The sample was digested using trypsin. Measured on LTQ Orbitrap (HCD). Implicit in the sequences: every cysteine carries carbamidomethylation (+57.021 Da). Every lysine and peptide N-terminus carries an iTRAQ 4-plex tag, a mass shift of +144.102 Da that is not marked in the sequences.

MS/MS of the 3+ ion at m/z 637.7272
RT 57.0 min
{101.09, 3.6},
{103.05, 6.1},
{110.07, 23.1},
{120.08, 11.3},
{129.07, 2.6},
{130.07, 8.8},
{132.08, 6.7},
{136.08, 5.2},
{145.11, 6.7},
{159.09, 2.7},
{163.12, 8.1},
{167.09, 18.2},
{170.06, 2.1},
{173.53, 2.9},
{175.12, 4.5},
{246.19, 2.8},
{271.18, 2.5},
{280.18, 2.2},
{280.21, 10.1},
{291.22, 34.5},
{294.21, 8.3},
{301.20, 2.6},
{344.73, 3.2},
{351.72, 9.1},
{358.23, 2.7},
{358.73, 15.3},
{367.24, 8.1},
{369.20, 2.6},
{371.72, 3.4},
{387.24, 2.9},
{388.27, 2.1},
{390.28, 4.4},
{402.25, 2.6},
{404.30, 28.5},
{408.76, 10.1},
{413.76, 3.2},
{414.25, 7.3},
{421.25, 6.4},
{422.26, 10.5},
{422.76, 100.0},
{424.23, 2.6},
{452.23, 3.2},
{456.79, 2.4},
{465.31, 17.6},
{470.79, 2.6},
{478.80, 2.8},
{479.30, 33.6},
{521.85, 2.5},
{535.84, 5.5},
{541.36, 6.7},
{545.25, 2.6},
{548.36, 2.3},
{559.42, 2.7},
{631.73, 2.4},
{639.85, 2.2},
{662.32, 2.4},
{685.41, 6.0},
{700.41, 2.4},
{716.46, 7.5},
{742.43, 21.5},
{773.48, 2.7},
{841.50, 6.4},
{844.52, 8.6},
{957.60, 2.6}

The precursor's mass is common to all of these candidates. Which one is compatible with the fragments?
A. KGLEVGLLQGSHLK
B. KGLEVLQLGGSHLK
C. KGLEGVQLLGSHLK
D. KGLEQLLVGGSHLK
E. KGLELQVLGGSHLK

The answer is D.

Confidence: 0.99
Identified fragments:
b5++ 422.76
y1+ 291.22
b6++ 479.30
y2+ 404.30
imm(H) 110.07
y6+ 742.43
b4++ 358.73
b5+ 844.52
b3++ 294.21
b4+ 716.46
b5-NH3++ 414.25
y3+ 541.36
cleaved tag 145.11
y7++ 421.25
y7+ 841.50
y5+ 685.41
b7++ 535.84
y6++ 371.72
b5-H2O++ 413.76
a3+ 559.42
b6-NH3++ 470.79
b6+ 957.60
y3++ 271.18
parent-H2O+++ 631.73